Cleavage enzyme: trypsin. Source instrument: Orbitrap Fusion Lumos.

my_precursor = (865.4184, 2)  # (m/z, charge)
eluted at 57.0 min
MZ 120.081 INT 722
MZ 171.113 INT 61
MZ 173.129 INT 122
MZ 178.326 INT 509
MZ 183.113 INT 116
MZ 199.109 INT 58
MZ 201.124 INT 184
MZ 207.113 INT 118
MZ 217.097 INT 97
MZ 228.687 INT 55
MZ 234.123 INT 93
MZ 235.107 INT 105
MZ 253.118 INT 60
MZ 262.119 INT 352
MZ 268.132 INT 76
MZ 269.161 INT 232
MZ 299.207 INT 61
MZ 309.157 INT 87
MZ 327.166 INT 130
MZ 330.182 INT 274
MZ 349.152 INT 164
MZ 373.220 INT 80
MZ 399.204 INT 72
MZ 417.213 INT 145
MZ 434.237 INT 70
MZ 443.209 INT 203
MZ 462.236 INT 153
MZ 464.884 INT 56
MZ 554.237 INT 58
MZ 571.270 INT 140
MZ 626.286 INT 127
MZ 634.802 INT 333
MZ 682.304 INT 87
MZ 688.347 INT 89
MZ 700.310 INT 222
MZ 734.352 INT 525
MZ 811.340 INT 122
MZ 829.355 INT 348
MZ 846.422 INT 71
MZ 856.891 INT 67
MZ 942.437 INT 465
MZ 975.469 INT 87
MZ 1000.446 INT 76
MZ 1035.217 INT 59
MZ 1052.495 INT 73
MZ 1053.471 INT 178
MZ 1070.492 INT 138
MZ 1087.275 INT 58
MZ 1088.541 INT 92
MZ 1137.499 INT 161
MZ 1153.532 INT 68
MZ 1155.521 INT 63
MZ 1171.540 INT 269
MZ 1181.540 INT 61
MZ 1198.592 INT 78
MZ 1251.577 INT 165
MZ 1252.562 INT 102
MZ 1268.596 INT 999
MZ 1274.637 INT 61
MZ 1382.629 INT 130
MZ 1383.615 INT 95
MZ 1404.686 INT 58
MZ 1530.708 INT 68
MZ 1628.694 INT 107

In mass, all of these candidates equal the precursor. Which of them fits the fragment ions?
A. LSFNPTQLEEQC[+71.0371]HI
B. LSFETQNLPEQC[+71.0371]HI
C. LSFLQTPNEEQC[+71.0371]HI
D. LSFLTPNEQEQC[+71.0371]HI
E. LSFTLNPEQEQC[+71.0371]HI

A, LSFNPTQLEEQC[+71.0371]HI. Looking at matched b and y ions, we get 13 for A, 6 for B, 7 for C, 6 for D and 6 for E.

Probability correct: 0.99
Fragment annotation: 120.081 (imm(F)); 171.113 (internal PT-CO); 173.129 (a2+); 183.113 (b2-H2O+); 199.109 (internal PT); 201.124 (b2+); 207.113 (internal SF-CO); 217.097 (internal SF-H2O); 234.123 (internal FN-CO); 235.107 (internal SF); 262.119 (internal FN); 269.161 (y2+); 309.157 (internal PTQ-H2O); 327.166 (internal PTQ); 330.182 (b3-H2O+); 349.152 (internal SFN); 443.209 (y3+); 462.236 (b4+); 554.237 (y4-NH3+); 571.270 (y4+); 626.286 (y10-NH3++); 634.802 (y10++); 682.304 (y5-H2O+); 700.310 (y5+); 811.340 (y6-H2O+); 829.355 (y6+); 942.437 (y7+); 1052.495 (y8-H2O+); 1053.471 (y8-NH3+); 1070.492 (y8+); 1153.532 (y9-H2O+); 1171.540 (y9+); 1251.577 (y10-NH3+); 1268.596 (y10+); 1382.629 (y11+)